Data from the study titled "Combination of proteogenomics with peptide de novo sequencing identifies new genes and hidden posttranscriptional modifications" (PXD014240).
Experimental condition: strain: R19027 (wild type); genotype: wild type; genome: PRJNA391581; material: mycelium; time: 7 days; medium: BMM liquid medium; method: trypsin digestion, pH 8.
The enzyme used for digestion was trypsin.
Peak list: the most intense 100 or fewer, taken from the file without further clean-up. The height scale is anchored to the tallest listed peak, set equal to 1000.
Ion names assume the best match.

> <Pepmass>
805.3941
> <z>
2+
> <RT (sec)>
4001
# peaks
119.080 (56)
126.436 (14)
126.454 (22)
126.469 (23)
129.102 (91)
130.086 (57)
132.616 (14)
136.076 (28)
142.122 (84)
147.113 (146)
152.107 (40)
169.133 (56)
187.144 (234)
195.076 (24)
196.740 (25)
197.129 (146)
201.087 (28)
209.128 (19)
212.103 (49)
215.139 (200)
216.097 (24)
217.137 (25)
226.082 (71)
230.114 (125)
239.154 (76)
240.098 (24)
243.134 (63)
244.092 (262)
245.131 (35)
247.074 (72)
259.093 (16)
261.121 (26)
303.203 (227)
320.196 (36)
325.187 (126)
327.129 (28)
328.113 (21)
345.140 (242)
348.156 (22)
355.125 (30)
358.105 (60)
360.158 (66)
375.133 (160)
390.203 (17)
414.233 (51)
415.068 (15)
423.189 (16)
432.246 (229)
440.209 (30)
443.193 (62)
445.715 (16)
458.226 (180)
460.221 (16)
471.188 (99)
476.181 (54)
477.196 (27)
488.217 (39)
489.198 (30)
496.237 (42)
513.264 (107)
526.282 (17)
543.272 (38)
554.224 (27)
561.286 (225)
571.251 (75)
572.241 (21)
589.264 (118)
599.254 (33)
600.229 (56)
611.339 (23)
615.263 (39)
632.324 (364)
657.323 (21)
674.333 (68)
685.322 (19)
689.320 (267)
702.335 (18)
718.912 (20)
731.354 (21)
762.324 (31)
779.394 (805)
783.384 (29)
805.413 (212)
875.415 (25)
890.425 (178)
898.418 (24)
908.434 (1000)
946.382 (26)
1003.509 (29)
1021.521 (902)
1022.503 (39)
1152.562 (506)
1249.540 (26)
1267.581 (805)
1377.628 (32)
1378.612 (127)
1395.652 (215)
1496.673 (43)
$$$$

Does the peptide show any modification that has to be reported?
No reportable modification.

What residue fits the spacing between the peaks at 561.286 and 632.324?
Gap 71.038: alanine (A), residue mass 71.037.

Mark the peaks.
129.102 -> y(1)-H2O, 130.086 -> y(1)-NH3, 147.113 -> y(1), 187.144 -> a(2), 197.129 -> b(2)-H2O, 201.087 -> AE internal, 212.103 -> TQ-H2O internal, 215.139 -> b(2), 216.097 -> QD-CO internal, 217.137 -> ML-CO internal, 230.114 -> TQ internal, 243.134 -> LE internal, 244.092 -> QD internal, 245.131 -> ML internal, 247.074 -> DM internal, 259.093 -> EE internal, 303.203 -> y(3), 325.187 -> b(3)-H2O, 327.129 -> TQD-H2O internal, 345.140 -> TQD internal, 348.156 -> EFA internal, 360.158 -> DML internal, 375.133 -> QDM internal, 390.203 -> y(7)++, 414.233 -> y(4)-H2O, 432.246 -> y(4), 440.209 -> b(4)-H2O, 445.715 -> y(8)-H2O++, 458.226 -> b(4), 476.181 -> TQDM internal, 477.196 -> EFAE internal, 488.217 -> QDML internal, 489.198 -> DMLE internal, 543.272 -> y(5)-H2O, 561.286 -> y(5), 571.251 -> b(5)-H2O, 572.241 -> b(5)-NH3, 589.264 -> b(5), 632.324 -> y(6), 685.322 -> b(6)-NH3, 689.320 -> y(12)-H2O++, 779.394 -> y(7), 890.425 -> y(8)-H2O, 908.434 -> y(8), 1003.509 -> y(9)-H2O, 1021.521 -> y(9), 1152.562 -> y(10), 1267.581 -> y(11), 1377.628 -> y(12)-H2O, 1378.612 -> y(12)-NH3, 1395.652 -> y(12), 1496.673 -> y(13)

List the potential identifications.
* LTQDMLEFAEEGVK (99%)

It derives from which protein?
Xylosidase/arabinosidase (SMACR_06817, A0A8S8ZLJ4), residues 192 to 205.